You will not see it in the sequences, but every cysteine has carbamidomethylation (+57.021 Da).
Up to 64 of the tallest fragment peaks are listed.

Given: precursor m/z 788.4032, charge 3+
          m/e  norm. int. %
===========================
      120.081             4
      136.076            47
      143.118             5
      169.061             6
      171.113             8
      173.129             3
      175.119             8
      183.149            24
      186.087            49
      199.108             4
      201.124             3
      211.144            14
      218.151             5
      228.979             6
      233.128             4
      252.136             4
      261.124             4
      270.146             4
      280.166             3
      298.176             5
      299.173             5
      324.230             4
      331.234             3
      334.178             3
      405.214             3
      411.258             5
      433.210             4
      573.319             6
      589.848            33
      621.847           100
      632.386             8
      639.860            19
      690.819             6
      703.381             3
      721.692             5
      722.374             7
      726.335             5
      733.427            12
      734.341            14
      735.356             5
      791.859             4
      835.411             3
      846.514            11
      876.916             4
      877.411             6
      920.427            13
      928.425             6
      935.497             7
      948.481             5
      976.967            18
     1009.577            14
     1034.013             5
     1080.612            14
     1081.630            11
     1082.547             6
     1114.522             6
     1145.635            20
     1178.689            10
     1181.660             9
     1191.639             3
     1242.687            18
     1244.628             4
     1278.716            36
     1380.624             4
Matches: {"LSPILSGIMAHESVGHPFEADR": "90%"}
Elemental formula: C104H163N29O32S | Monoisotopic mass: 2362.1740 Da | Precursor error: +5.8 ppm | Bonds covered: 12 of 21 | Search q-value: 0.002 | Cleavage: one end was not made by the enzyme | Order not shown by the fragments: L1-S2, G7-I8, H11-E12, S13-V14, G15-H16, P17-D21
Explained peaks: 175.119 (y1) | 734.341 (y6) | 928.425 (y8) | 1114.522 (y10) | 1380.624 (y12) | 690.819 (y12(2+)) | 726.335 (y13(2+)) | 791.859 (y14(2+)) | 876.916 (y16(2+)) | 920.427 (y17(2+)) | 976.967 (y18(2+)) | 721.692 (y20(3+)) | 201.124 (b2) | 298.176 (b3) | 411.258 (b4) | 280.166 (b3-18) | 173.129 (a2) | 120.081 (Imm-F) | 877.411 (y16(2+) 13C)

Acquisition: Experimental condition: organism: Metallosphaera javensis and Candidatus Micrarchaeota ARM-1; material: whole cells; treatment: co-culture with symbiont ARM-1. Digestion of the proteins employed trypsin. Fragmentation was carried out by HCD, with Orbitrap Exploris 480 as the instrument.